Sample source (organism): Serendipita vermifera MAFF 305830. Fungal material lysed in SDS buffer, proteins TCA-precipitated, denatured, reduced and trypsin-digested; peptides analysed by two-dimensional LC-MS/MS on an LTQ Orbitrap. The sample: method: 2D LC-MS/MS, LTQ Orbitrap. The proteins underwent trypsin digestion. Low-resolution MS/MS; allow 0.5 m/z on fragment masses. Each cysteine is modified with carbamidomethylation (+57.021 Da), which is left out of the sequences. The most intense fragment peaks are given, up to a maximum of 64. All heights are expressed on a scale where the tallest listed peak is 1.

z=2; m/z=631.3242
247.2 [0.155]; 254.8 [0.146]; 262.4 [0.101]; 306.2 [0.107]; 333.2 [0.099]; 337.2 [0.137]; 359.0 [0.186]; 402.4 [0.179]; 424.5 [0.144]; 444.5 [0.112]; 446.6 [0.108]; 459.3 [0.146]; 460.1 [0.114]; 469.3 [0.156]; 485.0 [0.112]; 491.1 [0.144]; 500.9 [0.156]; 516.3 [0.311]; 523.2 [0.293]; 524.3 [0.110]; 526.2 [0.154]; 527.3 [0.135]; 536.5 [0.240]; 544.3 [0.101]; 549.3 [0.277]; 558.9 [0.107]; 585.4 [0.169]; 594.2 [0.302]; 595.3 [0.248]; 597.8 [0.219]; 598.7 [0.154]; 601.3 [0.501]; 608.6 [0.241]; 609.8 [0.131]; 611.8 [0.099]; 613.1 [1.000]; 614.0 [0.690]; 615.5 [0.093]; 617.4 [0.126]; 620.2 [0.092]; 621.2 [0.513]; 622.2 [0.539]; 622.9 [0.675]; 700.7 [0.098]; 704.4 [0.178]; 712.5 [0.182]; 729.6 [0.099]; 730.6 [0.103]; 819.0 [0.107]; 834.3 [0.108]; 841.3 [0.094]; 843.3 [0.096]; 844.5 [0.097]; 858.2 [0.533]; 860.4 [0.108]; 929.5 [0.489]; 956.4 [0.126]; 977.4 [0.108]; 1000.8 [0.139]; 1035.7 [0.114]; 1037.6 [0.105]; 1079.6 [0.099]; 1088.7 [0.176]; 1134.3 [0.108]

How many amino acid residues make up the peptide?
11 residues long.

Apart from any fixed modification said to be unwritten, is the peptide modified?
The answer is no.

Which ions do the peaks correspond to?
402.4: y3 +LNR, 601.3: y5 +AQ, 858.2: y7 +EQ, 929.5: y8 +A, 500.9: y9++ +A, 333.2: b3 +FNA, 860.4: b8, 516.3: b5-NH3, 843.3: b8-NH3, 956.4: b9-NH3, 622.2: parent-H2O++

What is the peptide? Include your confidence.
FNAAEQAQLNR, probability 98%

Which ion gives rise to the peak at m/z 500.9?
The ion y9++ accounts for m/z 500.9: the last 9 residues (AAEQAQLNR), charge 2+.